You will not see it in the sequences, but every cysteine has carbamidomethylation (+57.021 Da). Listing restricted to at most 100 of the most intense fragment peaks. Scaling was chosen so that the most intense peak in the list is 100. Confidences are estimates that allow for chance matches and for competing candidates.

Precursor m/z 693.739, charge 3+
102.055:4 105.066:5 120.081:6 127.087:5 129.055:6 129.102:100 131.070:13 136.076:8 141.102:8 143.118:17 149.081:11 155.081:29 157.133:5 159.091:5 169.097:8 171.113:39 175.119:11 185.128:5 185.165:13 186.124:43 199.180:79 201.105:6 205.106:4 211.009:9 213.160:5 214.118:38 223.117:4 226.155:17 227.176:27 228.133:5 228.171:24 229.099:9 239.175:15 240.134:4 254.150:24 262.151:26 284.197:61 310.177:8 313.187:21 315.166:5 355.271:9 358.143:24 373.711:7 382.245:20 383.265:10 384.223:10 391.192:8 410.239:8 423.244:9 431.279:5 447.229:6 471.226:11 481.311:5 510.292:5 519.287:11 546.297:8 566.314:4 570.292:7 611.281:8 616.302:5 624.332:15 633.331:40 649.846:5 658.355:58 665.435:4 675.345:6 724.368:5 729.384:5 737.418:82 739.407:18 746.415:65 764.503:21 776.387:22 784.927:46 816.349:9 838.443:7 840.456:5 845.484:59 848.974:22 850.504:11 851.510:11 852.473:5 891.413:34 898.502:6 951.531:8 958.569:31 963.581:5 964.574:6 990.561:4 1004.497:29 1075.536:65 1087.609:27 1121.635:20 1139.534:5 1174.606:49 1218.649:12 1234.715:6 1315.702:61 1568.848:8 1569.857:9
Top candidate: VAIVKPGVPMEIVLNKESR
Confidence: 0.99
Also possible: none in contention
Modifications: none
Elemental formula: C93H163N25O26S
Calculated mass: 2078.1922 Da
Cleavages seen: 17 of 18
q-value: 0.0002
Source protein: Hypoxia up-regulated protein 1 (HYOU1, Q9Y4L1)
Protein's organism: Homo sapiens
Neutral mass: 2078.195 Da
Ion assignments: 102.06 (Imm-E); 143.12 (a2); 171.11 (b2); 175.12 (y1); 254.15 (internal PGV); 262.15 (y2); 284.20 (b3); 355.27 (a4); 358.14 (internal PME); 373.71 (y6^2+); 382.25 (internal VKPG); 383.27 (b4); 391.19 (y3); 423.24 (y7^2+); 431.28 (b9^2+); 471.23 (internal PMEI); 519.29 (y4); 570.29 (internal PMEIV); 611.28 (internal PGVPME); 616.30 (y5-17); 633.33 (y5); 649.85 (y11-17^2+); 658.36 (y11^2+); 665.44 (b7); 729.38 (y6-17); 746.42 (y6); 764.50 (b8); 784.93 (y14^2+); 840.46 (y15-17^2+); 845.48 (y7); 848.97 (y15^2+); 898.50 (y16^2+); 958.57 (y8); 990.56 (y18^2+); 1087.61 (y9); 1121.64 (b11); 1218.65 (y10); 1234.72 (b12); 1315.70 (y11); 1568.85 (y14); 1569.86 (y14 M+1)
Likely interfering peptide: NVVALDTEVASNR, charge 2, m/z 694.36; its peaks: 214.12 (b2); 313.19 (b3); 384.22 (b4); 447.23 (y4); 546.30 (y5); 675.35 (y6); 776.39 (y7); 891.41 (y8); 1004.50 (y9); 1075.54 (y10); 1174.61 (y11)

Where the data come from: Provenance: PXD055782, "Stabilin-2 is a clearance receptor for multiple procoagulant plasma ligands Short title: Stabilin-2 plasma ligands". Taxonomy: Homo sapiens. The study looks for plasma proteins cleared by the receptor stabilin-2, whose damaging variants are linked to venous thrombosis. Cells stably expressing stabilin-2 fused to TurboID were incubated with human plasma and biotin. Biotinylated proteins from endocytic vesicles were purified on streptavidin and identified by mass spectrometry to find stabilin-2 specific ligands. Sample details: material: cultured cells incubated with human plasma; treatment: human plasma and biotin (TurboID proximity labeling); extract: streptavidin pull-down of biotinylated proteins. Enzymatic digestion was performed using trypsin. The instrument in this experiment was Q Exactive; ions were fragmented by HCD.